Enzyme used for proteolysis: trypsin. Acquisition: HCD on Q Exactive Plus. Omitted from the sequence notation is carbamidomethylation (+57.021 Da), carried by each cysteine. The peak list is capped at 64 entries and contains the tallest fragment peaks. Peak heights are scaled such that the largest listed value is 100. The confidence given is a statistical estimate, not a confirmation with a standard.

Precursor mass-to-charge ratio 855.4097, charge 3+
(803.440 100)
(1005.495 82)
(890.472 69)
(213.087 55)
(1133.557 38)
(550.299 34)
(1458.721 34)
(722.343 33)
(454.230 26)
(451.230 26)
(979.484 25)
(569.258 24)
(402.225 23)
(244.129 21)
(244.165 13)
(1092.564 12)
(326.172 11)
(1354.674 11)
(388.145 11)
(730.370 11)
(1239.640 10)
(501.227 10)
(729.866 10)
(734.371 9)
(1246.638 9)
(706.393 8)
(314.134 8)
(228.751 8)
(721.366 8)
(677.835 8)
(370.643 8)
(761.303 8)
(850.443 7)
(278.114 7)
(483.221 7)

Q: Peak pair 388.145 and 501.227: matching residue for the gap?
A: gap=113.082; residue=leucine or isoleucine (L/I); residue mass=113.084

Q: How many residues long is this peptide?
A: It has 23 residues.

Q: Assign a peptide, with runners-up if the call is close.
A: SANDLYNNLTPDLQDSPGVVFER
Confidence: fairly high
Runners-up: none

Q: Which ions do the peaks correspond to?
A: y7 (803.44), y9 (1005.50), y8 (890.47), int(PD) (213.09), y10 (1133.56), y4 (550.30), y13 (1458.72), int(PDLQ) (454.23), y3 (451.23), int(PDLQD) (569.26), y7^2+ (402.23), int(PDL) (326.17), b4 (388.15), y13^2+ M+1 (730.37), b5 (501.23), y13^2+ (729.87), y11 (1246.64), y6 (706.39), int(TPD) (314.13), b7-17 (761.30), int(YN) (278.11), b5-18 (483.22)

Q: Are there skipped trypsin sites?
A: No missed cleavages.